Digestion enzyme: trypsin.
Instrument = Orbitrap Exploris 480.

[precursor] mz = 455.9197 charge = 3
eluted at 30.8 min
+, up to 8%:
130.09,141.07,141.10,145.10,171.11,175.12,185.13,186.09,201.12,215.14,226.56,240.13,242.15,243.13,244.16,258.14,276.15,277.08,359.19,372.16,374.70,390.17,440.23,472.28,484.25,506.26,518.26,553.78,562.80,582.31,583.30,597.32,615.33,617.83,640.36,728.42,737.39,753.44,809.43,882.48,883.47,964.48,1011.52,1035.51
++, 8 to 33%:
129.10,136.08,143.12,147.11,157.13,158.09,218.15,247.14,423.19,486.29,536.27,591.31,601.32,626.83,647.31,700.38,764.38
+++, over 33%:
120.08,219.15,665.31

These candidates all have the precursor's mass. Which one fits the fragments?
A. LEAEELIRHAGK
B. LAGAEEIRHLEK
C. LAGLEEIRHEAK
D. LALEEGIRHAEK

LAGLEEIRHEAK (C).

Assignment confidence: very strong
Labelled peaks: 129.10 y1-H2O, 130.09 y1-NH3, 147.11 y1, 157.13 a2, 185.13 b2, 201.12 y2-NH3, 218.15 y2, 242.15 b3, 484.25 y4, 506.26 y8²⁺, 562.80 y9²⁺, 582.31 y10-H2O²⁺, 591.31 y10²⁺, 601.32 b11-H2O²⁺, 617.83 y11-H2O²⁺, 626.83 y11²⁺, 640.36 y5, 753.44 y6, 882.48 y7, 1011.52 y8
Likely co-fragmented peptide: FVEIM(+15.99)EK [z=2] - 247.14 b2, 276.15 y2, 423.19 y3, 536.27 y4, 665.31 y5, 764.38 y6